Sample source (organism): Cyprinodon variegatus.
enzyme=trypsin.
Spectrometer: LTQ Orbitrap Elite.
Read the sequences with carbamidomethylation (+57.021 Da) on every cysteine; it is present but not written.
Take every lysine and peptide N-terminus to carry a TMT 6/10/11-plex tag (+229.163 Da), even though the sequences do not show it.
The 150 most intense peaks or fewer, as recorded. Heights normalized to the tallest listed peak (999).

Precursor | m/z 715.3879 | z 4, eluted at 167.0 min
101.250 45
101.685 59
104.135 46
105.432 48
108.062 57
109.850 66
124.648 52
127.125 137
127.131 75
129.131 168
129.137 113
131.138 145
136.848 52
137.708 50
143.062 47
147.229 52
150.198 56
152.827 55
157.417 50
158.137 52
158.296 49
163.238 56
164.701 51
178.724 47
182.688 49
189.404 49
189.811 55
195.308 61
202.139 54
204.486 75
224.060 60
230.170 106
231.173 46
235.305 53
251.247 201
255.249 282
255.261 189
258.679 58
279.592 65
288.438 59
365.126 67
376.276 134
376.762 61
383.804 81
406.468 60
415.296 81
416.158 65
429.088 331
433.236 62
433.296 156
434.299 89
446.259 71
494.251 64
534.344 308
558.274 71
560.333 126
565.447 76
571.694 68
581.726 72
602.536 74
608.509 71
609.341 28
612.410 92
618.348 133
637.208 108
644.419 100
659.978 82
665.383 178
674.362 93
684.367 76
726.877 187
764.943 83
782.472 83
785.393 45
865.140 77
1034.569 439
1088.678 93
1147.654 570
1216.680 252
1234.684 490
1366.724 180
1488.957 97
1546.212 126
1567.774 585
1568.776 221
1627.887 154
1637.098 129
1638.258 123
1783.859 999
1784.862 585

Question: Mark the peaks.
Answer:
m/z 127.125: tag reporter
m/z 127.131: tag reporter
m/z 129.131: tag reporter
m/z 129.137: tag reporter
m/z 131.138: tag reporter
m/z 230.170: tag ion
m/z 376.276: y1
m/z 433.296: y2
m/z 434.299: y2 isotope
m/z 534.344: y3
m/z 665.383: y4
m/z 674.362: b8-18(2+)
m/z 726.877: b9(2+)
m/z 1034.569: b5
m/z 1147.654: b6
m/z 1216.680: b7-18
m/z 1234.684: b7
m/z 1567.774: b10
m/z 1568.776: b10 isotope
m/z 1783.859: b12
m/z 1784.862: b12 isotope

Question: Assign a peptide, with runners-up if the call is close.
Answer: KADCTISMSDTDLLALMTGK
Confidence in the match: secure, 99%

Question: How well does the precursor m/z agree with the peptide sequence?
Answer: A theoretical m/z of 715.3875 puts the error at +0.6 ppm.

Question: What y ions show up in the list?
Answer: y1, y2, y3 and y4.